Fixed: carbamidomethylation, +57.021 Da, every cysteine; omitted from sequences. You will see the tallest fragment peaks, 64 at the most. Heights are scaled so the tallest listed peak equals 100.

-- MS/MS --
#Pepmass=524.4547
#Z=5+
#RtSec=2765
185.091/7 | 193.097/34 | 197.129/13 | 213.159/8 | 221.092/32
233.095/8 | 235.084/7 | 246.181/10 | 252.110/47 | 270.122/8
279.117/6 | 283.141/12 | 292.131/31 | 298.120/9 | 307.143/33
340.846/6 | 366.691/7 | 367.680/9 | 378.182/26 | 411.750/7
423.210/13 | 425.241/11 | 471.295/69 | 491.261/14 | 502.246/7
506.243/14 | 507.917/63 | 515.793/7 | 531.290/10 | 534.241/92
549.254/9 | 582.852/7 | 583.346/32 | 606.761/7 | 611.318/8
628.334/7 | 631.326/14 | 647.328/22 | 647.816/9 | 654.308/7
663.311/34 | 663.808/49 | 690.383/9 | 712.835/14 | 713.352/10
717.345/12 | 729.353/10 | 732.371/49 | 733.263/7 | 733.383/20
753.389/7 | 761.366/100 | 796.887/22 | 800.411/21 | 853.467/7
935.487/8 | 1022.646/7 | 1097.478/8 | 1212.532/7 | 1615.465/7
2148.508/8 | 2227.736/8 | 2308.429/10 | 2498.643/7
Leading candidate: NHPGQISAGYAPVLDCHTAHIACK via the M+1 peak
Match confidence: 90%
Modified residues: only the fixed ones
Formula: C112H173N35O34S2
Explained intensity: 64%
Bond coverage: 15 of 23
From protein: Elongation factor 1-alpha 1 (EEF1A1, P68104)
Taxon: Homo sapiens
Precursor neutral mass: 2617.237 Da (M+1 peak)
Explained peaks:
int(GY-CO) 193.097
int(PV) 197.129
int(VL) 213.159
int(GY) 221.092
b2-NH3+ 235.084
b2+ 252.110
int(PGQ) 283.141
int(AGY) 292.131
y2+ 307.143
b7++ 367.680
y3+ 378.182
int(PVLD) 425.241
y4+ 491.261
y13+++ 507.917
b5+ 534.241
y9++ 549.254
y10++ 606.761
y5+ 628.334
b6+ 647.328
y11-H2O++ 654.308
y11++ 663.311
y11++ M+1 663.808
y12++ 712.835
b7-NH3+ 717.345
y13++ 761.366
y14++ 796.887
y7+ 800.411
y9+ 1097.478
y10+ 1212.532

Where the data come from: In terms of species, the sample is from Homo sapiens. The sample: strain: HCA2-hTert; material: primary fibroblasts; genotype: ATG7 knockout; treatment: heavy SILAC labeling (13C6 Arg, 13C6 Lys); time: 4 days of labeling; medium: SILAC MEM with 15% dialyzed FBS; setting: confluent quiescent culture. The experiment used HCD for fragmentation.